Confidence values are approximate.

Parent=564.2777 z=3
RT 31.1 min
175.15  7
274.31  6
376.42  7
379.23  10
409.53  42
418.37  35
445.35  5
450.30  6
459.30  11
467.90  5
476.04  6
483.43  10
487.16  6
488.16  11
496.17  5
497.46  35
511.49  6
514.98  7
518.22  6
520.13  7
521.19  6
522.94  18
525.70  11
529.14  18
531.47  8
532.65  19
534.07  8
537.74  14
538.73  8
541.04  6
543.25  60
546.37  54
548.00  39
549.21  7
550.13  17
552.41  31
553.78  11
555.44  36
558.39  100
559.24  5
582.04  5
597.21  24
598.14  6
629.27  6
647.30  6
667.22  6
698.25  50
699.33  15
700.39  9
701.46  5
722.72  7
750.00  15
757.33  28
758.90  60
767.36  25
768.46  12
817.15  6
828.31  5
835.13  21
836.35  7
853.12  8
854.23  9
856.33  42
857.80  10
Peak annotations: 175.15 -> y1; 597.21 -> y4; 698.25 -> y5; 418.37 -> y6++; 467.90 -> y7++; 496.17 -> y8++; 667.22 -> y12++; 629.27 -> b4; 757.33 -> b6; 379.23 -> b6++; 856.33 -> b7; 497.46 -> b8++; 548.00 -> b9++; 758.90 -> b12++; 750.00 -> b12-H2O++; 558.39 -> precursor-H2O+++; 598.14 -> y4 isotope; 699.33 -> y5 isotope
Peptide: [TMT6plex]-QSPSAGVHTFC[Carbamidomethyl]DR
ID confidence: 0.99
Modified residues: a TMT 6/10/11-plex tag on the N-terminus and carbamidomethylation on C11
Precursor mass error: +1.0 ppm
Cleavages seen: 8 of 12
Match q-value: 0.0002
Residues whose order the peaks leave open: S2-S4, F10-D12

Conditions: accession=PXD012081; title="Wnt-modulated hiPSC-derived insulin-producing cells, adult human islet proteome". Sample organism: Homo sapiens. Experimental condition: run type: fraction series; material: hiPSC-derived pancreatic endocrine cells and adult pancreatic islets (mixed in TMT pool); extract: basic pH reversed-phase peptide fraction. enzyme=trypsin. The mass spectrometer used was Orbitrap Fusion, with CID as the fragmentation method. Fragment tolerance: 0.5 m/z.